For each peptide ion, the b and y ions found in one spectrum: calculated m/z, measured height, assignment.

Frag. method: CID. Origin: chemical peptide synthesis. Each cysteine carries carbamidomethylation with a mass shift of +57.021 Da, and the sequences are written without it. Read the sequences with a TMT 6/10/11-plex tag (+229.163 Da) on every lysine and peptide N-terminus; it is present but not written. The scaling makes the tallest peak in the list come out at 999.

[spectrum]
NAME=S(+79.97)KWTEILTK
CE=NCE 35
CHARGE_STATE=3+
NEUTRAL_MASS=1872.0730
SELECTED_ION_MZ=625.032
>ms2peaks
188.642:20 [y1++]
376.276:360 [y1]
377.717:150 [b2++]
397.169:130 [b1]
416.771:40 [y5++]
467.295:10 [y6++]
470.757:190 [b3++]
477.323:999 [y2]
521.280:190 [b4++]
560.334:30 [y7++]
590.407:909 [y3]
642.344:490 [b6++]
698.886:829 [b7++]
703.492:669 [y4]
738.963:669 [y8++]
749.410:50 [b8++]
832.534:380 [y5]
933.582:240 [y6]
1119.661:70 [y7]

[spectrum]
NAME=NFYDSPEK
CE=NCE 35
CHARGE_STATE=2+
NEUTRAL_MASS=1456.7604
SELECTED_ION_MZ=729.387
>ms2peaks
344.213:90 [b1]
376.276:140 [y1]
491.282:100 [b2]
505.318:20 [y2]
602.371:150 [y3]
654.345:80 [b3]
689.403:999 [y4]
769.372:979 [b4]
804.430:120 [y5]
856.404:110 [b5]
967.493:110 [y6]
1082.499:80 [b7]
1114.562:90 [y7]

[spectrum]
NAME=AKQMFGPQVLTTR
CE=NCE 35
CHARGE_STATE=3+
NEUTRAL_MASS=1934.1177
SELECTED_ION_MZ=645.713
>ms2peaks
276.167:29 [y2]
301.207:106 [b1]
329.736:106 [b2++]
359.216:38 [y6++]
377.214:163 [y3]
393.766:327 [b3++]
407.743:67 [y7++]
436.253:38 [y8++]
459.286:682 [b4++]
490.298:135 [y4]
509.788:19 [y9++]
532.820:730 [b5++]
561.331:596 [b6++]
575.308:96 [y10++]
589.367:221 [y5]
609.857:58 [b7++]
639.337:999 [y11++]
658.465:125 [b2]
673.886:538 [b8++]
717.425:86 [y6]
723.421:461 [b9++]
779.963:384 [b10++]
786.524:38 [b3]
814.478:269 [y7]
817.966:279 [y12++]
830.486:211 [b11++]
871.500:509 [y8]
881.010:432 [b12++]
917.564:77 [b4]
1018.568:259 [y9]
1064.633:19 [b5]
1121.654:29 [b6]
1149.609:67 [y10]
1218.707:10 [b7]
1277.667:10 [y11]
1346.766:19 [b8]